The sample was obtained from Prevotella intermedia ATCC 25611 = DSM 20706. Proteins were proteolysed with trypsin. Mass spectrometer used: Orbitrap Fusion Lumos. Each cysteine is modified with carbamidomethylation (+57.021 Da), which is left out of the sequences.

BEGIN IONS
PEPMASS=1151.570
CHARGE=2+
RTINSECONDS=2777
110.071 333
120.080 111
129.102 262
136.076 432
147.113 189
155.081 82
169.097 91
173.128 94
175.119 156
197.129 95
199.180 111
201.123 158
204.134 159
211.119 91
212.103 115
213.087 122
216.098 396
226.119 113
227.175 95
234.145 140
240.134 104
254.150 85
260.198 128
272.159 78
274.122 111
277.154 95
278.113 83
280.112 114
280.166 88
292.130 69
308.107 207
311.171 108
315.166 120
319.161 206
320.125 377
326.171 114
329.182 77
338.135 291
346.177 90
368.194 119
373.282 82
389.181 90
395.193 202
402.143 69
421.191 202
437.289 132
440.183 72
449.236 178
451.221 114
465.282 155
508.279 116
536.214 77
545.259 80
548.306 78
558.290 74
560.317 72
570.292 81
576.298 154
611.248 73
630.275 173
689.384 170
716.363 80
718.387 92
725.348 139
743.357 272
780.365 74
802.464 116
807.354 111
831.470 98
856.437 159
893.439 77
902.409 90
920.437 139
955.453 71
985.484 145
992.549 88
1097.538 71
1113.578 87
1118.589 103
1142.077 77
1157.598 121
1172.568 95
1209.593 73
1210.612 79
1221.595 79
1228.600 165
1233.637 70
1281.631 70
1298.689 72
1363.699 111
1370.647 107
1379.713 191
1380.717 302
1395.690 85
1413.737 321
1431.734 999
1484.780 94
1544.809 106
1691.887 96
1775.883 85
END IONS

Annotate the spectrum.
1431.734 [y13], 136.076 [imm(Y)], 320.125 [b3-H2O], 1413.737 [y13-H2O], 338.135 [b3], 129.102 [y1-H2O], 319.161 [y3], 421.191 [internal LCF], 147.113 [y1], 630.275 [internal PTTSNE], 689.384 [y6], 204.134 [y2], 576.298 [y5], 802.464 [y7], 451.221 [b4], 120.080 [imm(F)], 1544.809 [y14], 1691.887 [y15], 716.363 [y13++], 558.290 [y5-H2O], 611.248 [b5], 1233.637 [y11]

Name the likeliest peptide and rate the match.
SSYLCFLPTTSNELLEKN[+0.9840]GK
How sure: 99%

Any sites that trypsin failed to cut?
1, after K17.

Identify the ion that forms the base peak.
The signal at m/z 1431.734 corresponds to y13, namely the last 13 residues (PTTSNELLEKNGK), charge 1+.

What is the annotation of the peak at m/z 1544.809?
The signal at m/z 1544.809 corresponds to y14, namely the last 14 residues (LPTTSNELLEKNGK), charge 1+.

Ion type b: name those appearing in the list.
b3, b4 and b5.